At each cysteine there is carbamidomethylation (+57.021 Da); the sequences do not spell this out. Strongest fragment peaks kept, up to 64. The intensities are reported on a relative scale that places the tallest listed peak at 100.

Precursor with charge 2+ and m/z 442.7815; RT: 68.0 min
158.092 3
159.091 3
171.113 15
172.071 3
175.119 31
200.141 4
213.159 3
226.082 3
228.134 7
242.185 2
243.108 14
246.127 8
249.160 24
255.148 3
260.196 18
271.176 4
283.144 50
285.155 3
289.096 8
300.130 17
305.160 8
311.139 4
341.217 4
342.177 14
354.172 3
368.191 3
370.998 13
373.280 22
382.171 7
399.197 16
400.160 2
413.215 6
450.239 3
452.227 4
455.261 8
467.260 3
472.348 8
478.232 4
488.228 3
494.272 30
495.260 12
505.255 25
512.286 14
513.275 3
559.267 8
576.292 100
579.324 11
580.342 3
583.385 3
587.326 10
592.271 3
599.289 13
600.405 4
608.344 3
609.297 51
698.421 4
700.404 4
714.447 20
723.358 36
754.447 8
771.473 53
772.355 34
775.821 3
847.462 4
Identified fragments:
y2	260.196
y3	373.280
y4	472.348
y5	600.405
y6	714.447
y7	771.473
b2	171.113
b3	285.155
b4	413.215
b5	512.286
y2-18	242.185
y5-17	583.385
y7-17	754.447
b5-18	494.272
b5-17	495.260
b6-17	608.344
internal-GNQ	300.130
internal-QVL	341.217
internal-NQV	342.177
internal-GNQV	399.197
internal-NQVL	455.261
Best hit: LGNQVLLK
How sure: high
Modifications: none; Formula: C40H73N11O11; Precursor mass error: -0.7 ppm; Share of listed intensity explained: 34%; Bond coverage: 6 of 7; Species: Pseudomonas aeruginosa; Observed mass: 883.548 Da; Order not shown by the fragments: L7-K8

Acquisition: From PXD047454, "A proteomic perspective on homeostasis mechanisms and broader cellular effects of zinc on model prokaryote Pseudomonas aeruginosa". Organism of origin: Pseudomonas aeruginosa PAO1. Sample details: material: cells; medium: M9 minimal medium; time: 16 h (mid-log phase). Protease: trypsin. Spectra were acquired on Q Exactive.